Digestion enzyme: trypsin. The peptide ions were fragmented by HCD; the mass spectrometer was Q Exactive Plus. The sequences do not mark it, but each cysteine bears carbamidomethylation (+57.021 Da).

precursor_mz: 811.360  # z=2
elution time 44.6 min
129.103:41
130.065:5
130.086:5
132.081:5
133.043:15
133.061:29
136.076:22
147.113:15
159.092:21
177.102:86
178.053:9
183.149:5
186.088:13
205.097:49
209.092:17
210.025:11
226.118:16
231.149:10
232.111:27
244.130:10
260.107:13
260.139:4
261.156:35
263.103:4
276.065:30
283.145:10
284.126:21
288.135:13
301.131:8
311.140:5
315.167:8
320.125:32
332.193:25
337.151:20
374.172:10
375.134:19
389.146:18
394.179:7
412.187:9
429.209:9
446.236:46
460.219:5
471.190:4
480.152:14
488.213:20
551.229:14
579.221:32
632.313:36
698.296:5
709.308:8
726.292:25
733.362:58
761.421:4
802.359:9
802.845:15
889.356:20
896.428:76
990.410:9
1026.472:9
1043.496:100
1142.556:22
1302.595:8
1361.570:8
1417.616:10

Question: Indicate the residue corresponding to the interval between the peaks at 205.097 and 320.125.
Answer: The step is 115.028; aspartate (D) has residue mass 115.027 and matches it.

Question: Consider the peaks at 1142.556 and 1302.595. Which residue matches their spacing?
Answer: Delta = 160.039; match: cysteine (C) with carbamidomethylation (residue mass 160.031).

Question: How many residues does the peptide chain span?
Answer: The peptide is 13 residues long.

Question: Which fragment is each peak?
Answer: 129.10: y1-18, 130.09: y1-17, 133.04: immonium C(cam), 136.08: immonium Y, 147.11: y1, 159.09: immonium W, 177.10: a2, 186.09: internal NA, 205.10: b2, 232.11: internal CV-28, 244.13: y2-17, 260.11: internal CV, 260.14: internal TW-28, 261.16: y2, 263.10: internal FD, 276.07: internal DC, 283.15: internal FY-28, 288.14: internal TW, 301.13: internal WN, 311.14: internal FY, 315.17: y3-17, 320.13: b3, 332.19: y3, 375.13: internal DCV, 394.18: internal FYT-18, 412.19: internal FYT, 429.21: y4-17, 446.24: y4, 480.15: b4, 551.23: a5, 579.22: b5, 632.31: y5, 698.30: a6, 709.31: y11(2+), 726.29: b6, 733.36: y6, 802.36: prec-18(2+), 802.85: prec-17(2+), 889.36: b7, 896.43: y7, 990.41: b8, 1026.47: y8-17, 1043.50: y8, 1142.56: y9, 1302.60: y10, 1361.57: b11, 1417.62: y11

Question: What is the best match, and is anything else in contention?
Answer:
1. GFDCVFYTWNANK | 0.99

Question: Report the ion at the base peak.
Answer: The m/z 1043.496 peak is y8, meaning the last 8 residues (FYTWNANK), charge 1+.

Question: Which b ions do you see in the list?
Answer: b2, b3, b4, b5, b6, b7, b8 and b11.